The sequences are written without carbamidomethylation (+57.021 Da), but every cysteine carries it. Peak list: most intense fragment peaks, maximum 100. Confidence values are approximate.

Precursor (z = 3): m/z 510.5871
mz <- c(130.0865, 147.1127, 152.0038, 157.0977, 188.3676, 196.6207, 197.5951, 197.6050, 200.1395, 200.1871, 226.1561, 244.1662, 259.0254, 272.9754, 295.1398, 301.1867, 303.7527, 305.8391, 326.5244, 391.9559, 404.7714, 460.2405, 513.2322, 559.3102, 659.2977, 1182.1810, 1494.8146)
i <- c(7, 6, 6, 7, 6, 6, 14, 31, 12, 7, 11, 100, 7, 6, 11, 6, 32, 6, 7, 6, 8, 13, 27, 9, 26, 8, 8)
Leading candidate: KATDNEPSQVSEPK, 99%
Molecular formula: C63H104N18O26 | Error: +1.7 ppm | Matched intensity: 55% | Backbone bonds with an ion: 7 of 13 | Precursor neutral mass: 1528.739 Da | Order taken from the database: K1-A2, D4-E6, P7-Q9, S11-E12
Assigned peaks:
y1-NH3 130.0865
y1 147.1127
b2 200.1395
y2-H2O 226.1561
y2 244.1662
b3 301.1867
y4 460.2405
b5-NH3 513.2322
y5 559.3102
b6 659.2977

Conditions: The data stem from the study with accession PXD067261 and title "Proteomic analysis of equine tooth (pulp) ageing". organism=Equus caballus. The sample: material: dental pulp of cheek tooth; extract: guanidine hydrochloride extract. The proteins had been digested by trypsin. MS/MS acquired on Q Exactive HF.